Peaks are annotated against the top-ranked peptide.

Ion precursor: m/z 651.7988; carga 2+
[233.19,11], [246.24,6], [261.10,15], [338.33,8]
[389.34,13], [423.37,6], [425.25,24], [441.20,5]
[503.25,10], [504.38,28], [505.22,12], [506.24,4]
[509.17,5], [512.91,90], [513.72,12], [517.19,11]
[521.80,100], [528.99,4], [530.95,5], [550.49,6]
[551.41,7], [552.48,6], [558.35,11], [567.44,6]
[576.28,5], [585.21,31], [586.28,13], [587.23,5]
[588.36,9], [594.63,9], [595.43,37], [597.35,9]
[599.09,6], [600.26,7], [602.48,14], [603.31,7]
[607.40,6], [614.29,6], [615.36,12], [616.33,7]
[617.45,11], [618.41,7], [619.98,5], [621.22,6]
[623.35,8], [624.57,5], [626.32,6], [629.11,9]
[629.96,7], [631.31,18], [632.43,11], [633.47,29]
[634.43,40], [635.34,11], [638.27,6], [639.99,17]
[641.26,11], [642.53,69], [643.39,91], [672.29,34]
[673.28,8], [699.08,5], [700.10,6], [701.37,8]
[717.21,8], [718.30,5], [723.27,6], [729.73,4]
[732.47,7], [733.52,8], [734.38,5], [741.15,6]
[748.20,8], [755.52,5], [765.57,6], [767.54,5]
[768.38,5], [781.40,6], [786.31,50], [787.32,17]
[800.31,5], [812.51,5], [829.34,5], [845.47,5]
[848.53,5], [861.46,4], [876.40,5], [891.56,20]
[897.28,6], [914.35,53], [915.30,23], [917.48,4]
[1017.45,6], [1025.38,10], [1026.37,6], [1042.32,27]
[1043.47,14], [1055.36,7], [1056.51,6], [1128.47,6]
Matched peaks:
425.25 → y3
585.21 → y4
672.29 → y5
786.31 → y6
914.35 → y7
1042.32 → y8
521.80 → y8++
595.43 → y9++
261.10 → b2
389.34 → b3
517.19 → b4
631.31 → b5
1128.47 → b9
1025.38 → y8-NH3
614.29 → b5-NH3
701.37 → b6-NH3
233.19 → a2
642.53 → precursor-H2O++
586.28 → y4 13C
673.28 → y5 13C
787.32 → y6 13C
915.30 → y7 13C
1026.37 → y8-NH3 13C
1043.47 → y8 13C
Top hit: LFQQNSC(cam)SYR
Match confidence: firm, 99%
Monoisotopic mass: 1301.5823 Da; Precursor mass error: +0.6 ppm; Intensity explained: 43%; Cleavages seen: 8 of 9; Residues whose order the peaks leave open: S8-Y9

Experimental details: The biological material was derived from Magallana gigas. The sample: material: gill mitochondria; extract: phosphoprotein-enriched mitochondrial proteins. The protein sample was treated with trypsin for digestion. Fragment tolerance: 0.5 m/z.